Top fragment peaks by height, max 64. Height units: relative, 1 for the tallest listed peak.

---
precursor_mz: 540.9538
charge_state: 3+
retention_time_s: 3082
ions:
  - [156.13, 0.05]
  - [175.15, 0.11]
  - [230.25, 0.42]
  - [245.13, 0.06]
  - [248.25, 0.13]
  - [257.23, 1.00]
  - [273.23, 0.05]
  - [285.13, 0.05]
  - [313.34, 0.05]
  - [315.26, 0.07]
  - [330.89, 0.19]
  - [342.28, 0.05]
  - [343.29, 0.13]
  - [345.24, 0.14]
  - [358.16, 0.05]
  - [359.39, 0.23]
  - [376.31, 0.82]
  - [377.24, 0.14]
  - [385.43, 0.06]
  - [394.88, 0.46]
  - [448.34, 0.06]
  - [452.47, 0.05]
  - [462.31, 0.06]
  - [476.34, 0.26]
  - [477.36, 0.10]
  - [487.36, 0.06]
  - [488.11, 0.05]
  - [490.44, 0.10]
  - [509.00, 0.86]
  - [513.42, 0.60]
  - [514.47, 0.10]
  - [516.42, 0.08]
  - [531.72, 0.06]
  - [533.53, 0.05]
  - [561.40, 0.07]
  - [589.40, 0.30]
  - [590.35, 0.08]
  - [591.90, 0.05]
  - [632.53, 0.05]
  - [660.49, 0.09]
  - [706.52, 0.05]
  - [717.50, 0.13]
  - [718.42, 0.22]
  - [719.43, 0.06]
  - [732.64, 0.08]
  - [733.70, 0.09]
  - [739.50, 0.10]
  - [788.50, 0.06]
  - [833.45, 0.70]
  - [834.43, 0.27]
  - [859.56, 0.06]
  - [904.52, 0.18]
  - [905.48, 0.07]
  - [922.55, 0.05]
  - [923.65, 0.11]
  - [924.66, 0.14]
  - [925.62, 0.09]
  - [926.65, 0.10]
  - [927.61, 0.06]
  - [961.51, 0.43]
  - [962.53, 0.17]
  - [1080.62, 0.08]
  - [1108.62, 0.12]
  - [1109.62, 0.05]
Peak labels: 376.31: y1+; 513.42: y2+; 257.23: y2++; 660.49: y3+; 330.89: y3++; 717.50: y4+; 788.50: y5+; 394.88: y5++; 452.47: y6++; 345.24: b1+; 476.34: b2+; 589.40: b3+; 718.42: b4+; 833.45: b5+; 904.52: b6+; 961.51: b7+; 1108.62: b8+; 448.34: a2+; 561.40: a3+; 359.39: y4++ or y1-NH3+; 377.24: y1+ M+1; 477.36: b2+ M+1; 514.47: y2+ M+1; 590.35: b3+ M+1; 719.43: b4+ M+1; 834.43: b5+ M+1; 905.48: b6+ M+1; 962.53: b7+ M+1; 1109.62: b8+ M+1
Proposed peptides:
1. (tmt)-DMIEDAGFHK(tmt) [99%]
PTMs: a TMT 6/10/11-plex tag on the N-terminus and a TMT 6/10/11-plex tag on K10; Chemical formula: C66[13C]8H115N15[15N]2O21S; Calculated mass: 1619.8383 Da; Error: +0.8 ppm; Share of listed intensity explained: 66%; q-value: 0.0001; Precursor neutral mass: 1619.840 Da; Residues whose order the peaks leave open: none

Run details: Organism(s): Homo sapiens. enzyme=trypsin. Which instrument and fragmentation? Orbitrap Fusion and HCD. Low-resolution MS/MS; allow 0.5 m/z on fragment masses.